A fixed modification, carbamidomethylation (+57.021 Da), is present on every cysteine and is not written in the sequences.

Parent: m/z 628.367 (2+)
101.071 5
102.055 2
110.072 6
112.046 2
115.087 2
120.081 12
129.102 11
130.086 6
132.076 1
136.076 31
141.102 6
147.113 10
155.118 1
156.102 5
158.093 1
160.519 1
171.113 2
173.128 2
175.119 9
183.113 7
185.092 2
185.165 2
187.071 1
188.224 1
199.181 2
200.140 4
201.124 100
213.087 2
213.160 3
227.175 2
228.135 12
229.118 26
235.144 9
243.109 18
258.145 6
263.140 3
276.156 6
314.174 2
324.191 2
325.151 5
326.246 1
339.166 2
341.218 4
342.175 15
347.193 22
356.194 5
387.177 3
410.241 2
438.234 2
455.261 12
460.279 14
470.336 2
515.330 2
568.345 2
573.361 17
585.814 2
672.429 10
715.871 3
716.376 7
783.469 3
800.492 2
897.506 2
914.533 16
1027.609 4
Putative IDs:
* DIINQVLIAEK [almost certain]
Mods: none; Explained intensity: 71%; Cleavages seen: 9 of 10; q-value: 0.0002; Neutral mass: 1254.719 Da
Peaks accounted for: 101.071: immonium Q; 102.055: immonium E; 129.102: y1-H2O; 130.086: y1-NH3; 147.113: y1; 185.165: int. VL-CO; 199.181: int. II-CO; 200.140: int. IN-CO; 201.124: a2; 213.160: int. VL; 227.175: int. II; 228.135: int. IN; 229.118: b2; 243.109: int. NQ; 258.145: y2-H2O; 276.156: y2; 314.174: int. IAE; 324.191: b3-H2O; 326.246: int. VLI; 341.218: int. IIN; 342.175: int. NQV; 347.193: y3; 356.194: int. INQ; 438.234: b4-H2O; 455.261: int. INQV; 460.279: y4; 573.361: y5; 672.429: y6; 800.492: y7; 897.506: y8-NH3; 914.533: y8; 1027.609: y9

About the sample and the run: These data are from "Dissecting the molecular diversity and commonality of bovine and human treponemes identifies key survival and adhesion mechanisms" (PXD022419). Recorded for this sample: organism: Treponema pedis; material: cell pellet. Cleaved with trypsin. The mass spectrometer used for acquisition was Q Exactive.